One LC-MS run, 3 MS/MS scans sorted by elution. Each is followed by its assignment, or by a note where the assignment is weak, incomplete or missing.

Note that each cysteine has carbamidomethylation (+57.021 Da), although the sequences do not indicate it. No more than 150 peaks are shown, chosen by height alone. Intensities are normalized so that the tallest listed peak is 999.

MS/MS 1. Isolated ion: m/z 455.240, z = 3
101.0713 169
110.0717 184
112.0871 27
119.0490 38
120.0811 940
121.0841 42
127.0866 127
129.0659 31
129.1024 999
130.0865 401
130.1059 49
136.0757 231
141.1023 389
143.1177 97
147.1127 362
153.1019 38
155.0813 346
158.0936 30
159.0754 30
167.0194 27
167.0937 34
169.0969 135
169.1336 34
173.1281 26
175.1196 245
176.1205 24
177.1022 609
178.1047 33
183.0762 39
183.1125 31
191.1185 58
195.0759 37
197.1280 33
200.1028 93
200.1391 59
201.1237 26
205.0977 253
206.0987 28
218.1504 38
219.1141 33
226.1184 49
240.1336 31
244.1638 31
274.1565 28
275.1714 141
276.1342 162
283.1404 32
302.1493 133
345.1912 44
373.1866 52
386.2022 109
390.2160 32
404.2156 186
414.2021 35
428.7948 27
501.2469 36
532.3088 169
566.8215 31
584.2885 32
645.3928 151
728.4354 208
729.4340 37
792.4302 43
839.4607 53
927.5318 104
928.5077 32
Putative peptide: APGFAQM(ox)LKEGAK
Match probability: 0.99
Theoretical neutral mass: 1362.6966 Da
Ions assigned: 147.1127 -> y1+ | 218.1504 -> y2+ | 275.1714 -> y3+ | 404.2156 -> y4+ | 532.3088 -> y5+ | 645.3928 -> y6+ | 792.4302 -> y7+ | 169.0969 -> b2+ | 226.1184 -> b3+ | 373.1866 -> b4+ | 129.1024 -> y1-H2O+ | 130.0865 -> y1-NH3+ | 200.1391 -> y2-H2O+ | 201.1237 -> y2-NH3+ | 386.2022 -> y4-H2O+ | 927.5318 -> y9-CH4SO+ | 141.1023 -> a2+ | 345.1912 -> a4+ | 276.1342 -> internal GFA | 302.1493 -> internal PGF | 501.2469 -> internal PGFAQ | 101.0713 -> Imm-Q | 120.0811 -> Imm-F | 121.0841 -> Imm-F iso1 | 130.1059 -> y1-H2O+ iso1

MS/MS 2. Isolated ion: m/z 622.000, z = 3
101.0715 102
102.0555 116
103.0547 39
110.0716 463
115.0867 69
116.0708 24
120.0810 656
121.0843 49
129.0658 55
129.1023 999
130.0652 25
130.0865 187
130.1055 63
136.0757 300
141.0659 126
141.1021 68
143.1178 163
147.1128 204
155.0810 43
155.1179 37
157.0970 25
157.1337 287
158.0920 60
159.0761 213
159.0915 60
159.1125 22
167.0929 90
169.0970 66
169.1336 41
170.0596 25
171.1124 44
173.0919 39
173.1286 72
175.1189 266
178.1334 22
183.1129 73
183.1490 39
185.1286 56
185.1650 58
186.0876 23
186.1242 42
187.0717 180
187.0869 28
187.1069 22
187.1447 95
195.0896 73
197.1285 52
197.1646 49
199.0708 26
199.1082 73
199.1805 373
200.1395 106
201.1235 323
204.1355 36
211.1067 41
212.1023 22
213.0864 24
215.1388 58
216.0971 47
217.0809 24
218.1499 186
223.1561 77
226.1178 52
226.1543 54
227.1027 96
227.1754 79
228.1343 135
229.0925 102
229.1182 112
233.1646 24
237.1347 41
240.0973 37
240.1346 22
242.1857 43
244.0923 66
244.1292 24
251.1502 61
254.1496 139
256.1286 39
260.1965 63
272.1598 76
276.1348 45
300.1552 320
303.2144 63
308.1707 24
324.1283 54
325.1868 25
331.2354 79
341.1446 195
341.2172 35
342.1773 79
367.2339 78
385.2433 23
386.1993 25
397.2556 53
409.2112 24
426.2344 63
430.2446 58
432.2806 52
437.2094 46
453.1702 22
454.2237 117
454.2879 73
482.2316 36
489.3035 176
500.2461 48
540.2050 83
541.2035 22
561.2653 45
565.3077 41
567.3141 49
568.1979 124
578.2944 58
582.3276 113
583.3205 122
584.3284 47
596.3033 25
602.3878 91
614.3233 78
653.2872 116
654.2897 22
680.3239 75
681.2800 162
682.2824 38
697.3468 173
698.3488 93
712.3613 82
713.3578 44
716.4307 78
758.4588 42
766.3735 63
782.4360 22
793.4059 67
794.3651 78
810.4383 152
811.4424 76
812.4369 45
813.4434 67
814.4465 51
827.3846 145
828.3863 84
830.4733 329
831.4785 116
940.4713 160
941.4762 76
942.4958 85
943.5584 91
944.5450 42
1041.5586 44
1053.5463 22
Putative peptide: DLKPENILLDEEGHIK as its M+1 isotope
Match probability: 0.90
Theoretical neutral mass: 1861.9785 Da
Ions assigned: 147.1128 -> y1+ | 260.1965 -> y2+ | 397.2556 -> y3+ | 583.3205 -> y5+ | 712.3613 -> y6+ | 827.3846 -> y7+ | 940.4713 -> y8+ | 229.1182 -> b2+ | 697.3468 -> b6+ | 810.4383 -> b7+ | 129.1023 -> y1-H2O+ | 130.0865 -> y1-NH3+ | 242.1857 -> y2-H2O+ | 211.1067 -> b2-H2O+ | 680.3239 -> b6-NH3+ | 793.4059 -> b7-NH3+ | 567.3141 -> b10-H2O++ | 201.1235 -> a2+ | 782.4360 -> a7+ | 308.1707 -> internal GHI | 324.1283 -> internal EGH | 341.1446 -> internal PEN | 341.2172 -> internal NIL | 453.1702 -> internal EEGH | 102.0555 -> Imm-E | 110.0716 -> Imm-H | 130.1055 -> y1-H2O+ iso1 | 584.3284 -> y5+ iso1 | 698.3488 -> b6+ iso1 | 811.4424 -> b7+ iso1 | 828.3863 -> y7+ iso1 | 941.4762 -> y8+ iso1

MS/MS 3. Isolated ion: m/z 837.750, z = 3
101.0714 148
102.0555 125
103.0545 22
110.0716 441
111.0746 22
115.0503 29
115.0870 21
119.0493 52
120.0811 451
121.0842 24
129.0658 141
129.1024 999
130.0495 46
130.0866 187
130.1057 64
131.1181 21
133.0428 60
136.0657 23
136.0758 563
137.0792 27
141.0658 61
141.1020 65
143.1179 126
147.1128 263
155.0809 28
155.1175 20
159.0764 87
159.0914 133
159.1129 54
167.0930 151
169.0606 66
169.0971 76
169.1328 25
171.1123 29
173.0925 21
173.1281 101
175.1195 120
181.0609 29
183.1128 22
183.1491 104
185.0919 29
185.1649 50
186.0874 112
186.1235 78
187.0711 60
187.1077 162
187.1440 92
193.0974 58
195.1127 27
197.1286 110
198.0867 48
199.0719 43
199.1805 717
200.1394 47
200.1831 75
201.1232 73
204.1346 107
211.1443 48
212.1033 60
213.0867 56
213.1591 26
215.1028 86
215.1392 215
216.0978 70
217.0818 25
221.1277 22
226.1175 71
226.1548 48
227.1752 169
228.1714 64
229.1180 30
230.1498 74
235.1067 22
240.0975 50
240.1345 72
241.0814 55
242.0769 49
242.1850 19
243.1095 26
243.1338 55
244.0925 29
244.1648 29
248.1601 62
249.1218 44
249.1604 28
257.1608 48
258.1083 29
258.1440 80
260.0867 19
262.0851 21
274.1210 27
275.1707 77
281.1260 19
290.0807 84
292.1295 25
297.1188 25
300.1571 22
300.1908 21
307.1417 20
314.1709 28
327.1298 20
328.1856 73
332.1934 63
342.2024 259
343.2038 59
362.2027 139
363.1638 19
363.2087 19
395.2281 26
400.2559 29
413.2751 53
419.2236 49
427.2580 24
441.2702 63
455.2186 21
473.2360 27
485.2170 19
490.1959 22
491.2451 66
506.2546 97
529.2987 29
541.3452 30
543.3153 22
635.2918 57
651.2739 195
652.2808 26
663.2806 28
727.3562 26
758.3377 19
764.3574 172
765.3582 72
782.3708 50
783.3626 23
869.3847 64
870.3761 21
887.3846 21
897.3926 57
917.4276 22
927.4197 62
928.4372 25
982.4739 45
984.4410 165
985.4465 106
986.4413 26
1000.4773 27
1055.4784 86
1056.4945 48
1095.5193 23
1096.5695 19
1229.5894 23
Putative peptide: IIDVVKTGIEQ(deam)GSDAGYLCESQK
Match probability: 0.75
Competing matches: IIDVVKTGIEQGSDAGYLCESQK as its M+1 isotope (confidence 0.20)
The extra dalton could be deamidation or an isotope peak.
Ions assigned for the leading candidate: 147.1128 -> y1+ | 275.1707 -> y2+ | 362.2027 -> y3+ | 491.2451 -> y4+ | 651.2739 -> y5+ | 764.3574 -> y6+ | 927.4197 -> y7+ | 984.4410 -> y8+ | 1055.4784 -> y9+ | 227.1752 -> b2+ | 342.2024 -> b3+ | 441.2702 -> b4+ | 129.1024 -> y1-H2O+ | 130.0866 -> y1-NH3+ | 257.1608 -> y2-H2O+ | 258.1440 -> y2-NH3+ | 173.0925 -> y3-NH3++ | 473.2360 -> y4-H2O+ | 199.1805 -> a2+ | 413.2751 -> a4+ | 242.0769 -> internal GSD-H2O | 244.0925 -> internal DAG | 260.0867 -> internal GSD | 292.1295 -> internal AGY | 300.1571 -> internal GIE | 314.1709 -> internal DVV | 328.1856 -> internal IDV | 400.2559 -> internal KTGI | 490.1959 -> internal LCES | 101.0714 -> Imm-Q | 102.0555 -> Imm-E | 133.0428 -> Imm-C(cam) | 136.0758 -> Imm-Y | 130.1057 -> y1-H2O+ iso1 | 137.0792 -> Imm-Y iso1 | 200.1831 -> a2+ iso1 | 343.2038 -> b3+ iso1 | 363.2087 -> y3+ iso1 | 652.2808 -> y5+ iso1 | 765.3582 -> y6+ iso1 | 985.4465 -> y8+ iso1 | 986.4413 -> y8+ iso2

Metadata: Sample organism: Homo sapiens. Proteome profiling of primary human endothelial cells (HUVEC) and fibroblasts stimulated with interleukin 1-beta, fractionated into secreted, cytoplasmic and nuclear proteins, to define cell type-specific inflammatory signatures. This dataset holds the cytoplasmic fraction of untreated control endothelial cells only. Sample details: strain: HUVEC (primary human umbilical vein endothelial cells); material: endothelial cells; extract: cytoplasmic protein fraction; treatment: untreated control; method: Q Exactive, data-dependent acquisition, label-free. For digestion, trypsin was used. The spectra were recorded with HCD fragmentation.